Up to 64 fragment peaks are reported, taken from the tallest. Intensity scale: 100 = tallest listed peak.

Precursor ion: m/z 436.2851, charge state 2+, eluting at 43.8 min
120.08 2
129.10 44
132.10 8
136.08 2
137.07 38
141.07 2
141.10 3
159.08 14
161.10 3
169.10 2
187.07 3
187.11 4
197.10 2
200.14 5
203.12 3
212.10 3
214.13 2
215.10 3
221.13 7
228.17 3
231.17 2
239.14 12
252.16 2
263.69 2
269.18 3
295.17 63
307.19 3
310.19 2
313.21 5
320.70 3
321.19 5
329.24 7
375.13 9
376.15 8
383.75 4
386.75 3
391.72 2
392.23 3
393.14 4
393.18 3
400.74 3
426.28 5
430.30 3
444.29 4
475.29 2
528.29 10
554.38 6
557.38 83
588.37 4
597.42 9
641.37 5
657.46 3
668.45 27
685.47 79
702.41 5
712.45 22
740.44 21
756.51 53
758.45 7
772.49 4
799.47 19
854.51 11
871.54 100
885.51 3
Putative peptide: VDVKVKAL
Match probability: 0.80
Lower-ranked matches: something unlisted - 0.20
Measured neutral mass: 870.556 Da
Explained peaks: 132.10 [y1 +L], 430.30 [y4 +VKA], 657.46 [y6 +VK], 329.24 [y6^2+], 772.49 [y7 +D], 386.75 [y7^2+], 215.10 [b2 +VD], 187.11 [a2]

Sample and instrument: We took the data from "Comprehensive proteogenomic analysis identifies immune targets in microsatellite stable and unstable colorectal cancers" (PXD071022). organism=Homo sapiens. Sample details: material: primary tumor tissue (large intestine); clinical group: colorectal adenocarcinoma; extract: HLA class I peptides (W6/32 immunoprecipitation). The workflow contained no protease digestion step. The instrument used was Orbitrap Ascend.